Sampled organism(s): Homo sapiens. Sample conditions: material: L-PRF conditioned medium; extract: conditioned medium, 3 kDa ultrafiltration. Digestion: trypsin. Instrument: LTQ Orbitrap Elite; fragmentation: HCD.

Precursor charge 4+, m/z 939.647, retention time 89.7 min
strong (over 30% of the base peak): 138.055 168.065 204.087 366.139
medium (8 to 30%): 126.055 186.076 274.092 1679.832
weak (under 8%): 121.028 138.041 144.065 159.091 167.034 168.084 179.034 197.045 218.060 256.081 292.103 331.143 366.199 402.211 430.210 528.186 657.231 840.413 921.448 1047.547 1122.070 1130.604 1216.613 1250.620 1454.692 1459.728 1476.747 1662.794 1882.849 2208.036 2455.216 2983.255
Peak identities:
| m/z | ion |
|---|---|
| 138.055 | HexNAc fragment oxonium |
| 144.065 | HexNAc fragment oxonium |
| 168.065 | HexNAc-2H2O oxonium |
| 186.076 | HexNAc-H2O oxonium |
| 204.087 | HexNAc oxonium |
| 218.060 | b2 |
| 274.092 | NeuAc-H2O oxonium |
| 292.103 | NeuAc oxonium |
| 331.143 | b3 |
| 366.139 | HexHexNAc oxonium |
| 430.210 | b4 |
| 528.186 | Hex2HexNAc oxonium |
| 657.231 | HexHexNAcNeuAc oxonium |
| 840.413 | Y1++ |
| 1047.547 | y9 |
| 1216.613 | b11 |
| 1476.747 | Y0 |
| 1679.832 | Y1 |
Candidate: C[Carbamidomethyl]GLVPVLAENYN[Glycan:HexNAc5Hex6NeuAc1]K
Match confidence: 90%
Mods: carbamidomethylation on C1 and an N-glycan of composition HexNAc5Hex6NeuAc1 on N12
Formula: C152H247N23O83S
Monoisotopic mass: 3754.5535 Da
Intensity explained: 86%
Cleavages seen: 4 of 12
Source protein: Serotransferrin (TF, P02787)
Position in protein: 421-433
Residues whose order the peaks leave open: C1-G2, P5-Y11, N12-K13